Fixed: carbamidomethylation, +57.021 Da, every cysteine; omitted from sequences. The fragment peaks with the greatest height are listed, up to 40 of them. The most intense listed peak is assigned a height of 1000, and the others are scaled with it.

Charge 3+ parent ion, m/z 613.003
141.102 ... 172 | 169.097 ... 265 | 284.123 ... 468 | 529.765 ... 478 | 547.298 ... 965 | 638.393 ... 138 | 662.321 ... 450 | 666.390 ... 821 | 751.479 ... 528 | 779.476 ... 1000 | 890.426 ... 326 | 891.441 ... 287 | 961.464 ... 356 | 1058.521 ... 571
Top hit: LRGEPLLPADLDGPAFR (strong)
PTMs: none
Molecular formula: C83H133N23O24
Theoretical neutral mass: 1835.9894 Da
Intensity explained: 96%
Observed mass: 1835.987 Da
Peak annotations:
  779.476 b7
  547.298 y5
  666.390 b6
  1058.521 y10
  751.479 a7
  529.765 y10 2+
  284.123 int. GEP
  662.321 y6
  961.464 y9
  890.426 y8
  169.097 int. PA
  141.102 int. PA-CO
  638.393 a6

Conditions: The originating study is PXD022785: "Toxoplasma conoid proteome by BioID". The origin of the sample is Toxoplasma gondii RH. Conditions of this sample: strain: RH Δku80 TATi; material: tachyzoites; treatment: biotin; dose: 150 µM; time: 24 h; medium: ED1 medium in human foreskin fibroblasts; extract: streptavidin pulldown. The protease here was trypsin. Instrument = Q Exactive.